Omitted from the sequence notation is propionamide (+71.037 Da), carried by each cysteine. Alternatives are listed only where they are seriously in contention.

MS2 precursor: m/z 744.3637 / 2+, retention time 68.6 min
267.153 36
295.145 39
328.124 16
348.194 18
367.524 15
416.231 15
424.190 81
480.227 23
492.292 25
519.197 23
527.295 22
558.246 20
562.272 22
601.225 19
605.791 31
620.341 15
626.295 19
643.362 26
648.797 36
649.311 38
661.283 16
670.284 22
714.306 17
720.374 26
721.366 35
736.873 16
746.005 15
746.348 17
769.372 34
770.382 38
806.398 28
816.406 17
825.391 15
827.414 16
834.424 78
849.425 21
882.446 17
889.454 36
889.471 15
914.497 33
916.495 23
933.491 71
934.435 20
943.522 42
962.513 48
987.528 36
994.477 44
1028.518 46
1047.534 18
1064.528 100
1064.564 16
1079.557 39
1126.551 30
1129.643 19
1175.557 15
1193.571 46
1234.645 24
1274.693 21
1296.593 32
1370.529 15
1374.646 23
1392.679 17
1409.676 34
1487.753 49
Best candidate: FFEMVNTITEEK
ID confidence: high, 90%
Modified residues: none
Theoretical neutral mass: 1486.7014 Da
Precursor mass error: +7.7 ppm
Share of listed intensity explained: 27%
Bonds covered: 5 of 11
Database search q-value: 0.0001
From protein: Mitogen-activated protein kinase kinase kinase 5 (MAP3K5, Q99683)
Location: 646-657
Taxon: Homo sapiens
Measured neutral mass: 1486.713 Da
Order not shown by the fragments: T7-K12
Assignments:
267.153 a2+
295.145 b2+
424.190 b3+
720.374 y6+
816.406 y7-H2O+
834.424 y7+
933.491 y8+
1064.528 y9+
1175.557 y10-H2O+
1193.571 y10+

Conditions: organism=Homo sapiens. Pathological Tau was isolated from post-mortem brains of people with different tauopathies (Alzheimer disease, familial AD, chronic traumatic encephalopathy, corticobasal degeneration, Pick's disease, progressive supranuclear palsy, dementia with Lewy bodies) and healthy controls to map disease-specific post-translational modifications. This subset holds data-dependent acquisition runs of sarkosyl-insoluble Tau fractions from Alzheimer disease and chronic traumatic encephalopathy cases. Recorded for this sample: material: cerebral cortex; clinical group: chronic traumatic encephalopathy; extract: sarkosyl-insoluble fraction. Digestion was done with trypsin. For these measurements the instrument was timsTOF Pro.